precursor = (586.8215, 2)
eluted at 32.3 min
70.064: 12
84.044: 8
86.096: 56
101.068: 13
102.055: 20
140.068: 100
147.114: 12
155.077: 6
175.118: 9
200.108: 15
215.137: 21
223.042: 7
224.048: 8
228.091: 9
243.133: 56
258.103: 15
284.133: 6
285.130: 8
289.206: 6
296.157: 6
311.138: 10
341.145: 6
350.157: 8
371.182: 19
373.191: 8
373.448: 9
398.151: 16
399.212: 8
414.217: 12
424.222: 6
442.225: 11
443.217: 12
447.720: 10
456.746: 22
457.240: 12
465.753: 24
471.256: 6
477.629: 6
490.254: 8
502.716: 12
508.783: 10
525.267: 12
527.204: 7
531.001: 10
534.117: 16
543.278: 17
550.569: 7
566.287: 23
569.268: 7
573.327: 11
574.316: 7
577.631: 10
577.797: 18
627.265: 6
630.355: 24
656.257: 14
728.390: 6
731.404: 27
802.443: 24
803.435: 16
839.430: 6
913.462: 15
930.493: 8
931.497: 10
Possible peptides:
#1 LEQATGGEVLR: probable, 90%
Modifications: none | Molecular formula: C49H85N15O18 | Calculated mass: 1171.6197 Da | Mass error: +7.5 ppm | Bond coverage: 6 of 10 | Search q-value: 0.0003
Assignments: 175.118 (y1); 573.327 (y5); 630.355 (y6); 731.404 (y7); 802.443 (y8); 930.493 (y9); 465.753 (y9(2+)); 243.133 (b2); 442.225 (b4); 543.278 (b5); 913.462 (y9-17); 456.746 (y9-18(2+)); 457.240 (y9-17(2+)); 424.222 (b4-18); 525.267 (b5-18); 215.137 (a2); 84.044 (imm. E-18); 86.096 (imm. L/I); 102.055 (imm. E)

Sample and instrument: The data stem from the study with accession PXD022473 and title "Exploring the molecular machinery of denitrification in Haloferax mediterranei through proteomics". Species of origin: Haloferax mediterranei ATCC 33500. The study characterises the membrane proteome of the haloarchaeon Haloferax mediterranei grown anaerobically with nitrate (denitrifying conditions). Membranes were solubilised with Triton X-100 into micelles, which were enriched for denitrification enzymes by two anion-exchange chromatography steps, and the crude extract and eluates were analysed by LC-MS/MS. Digestion: trypsin. Ion dissociation was performed by CID.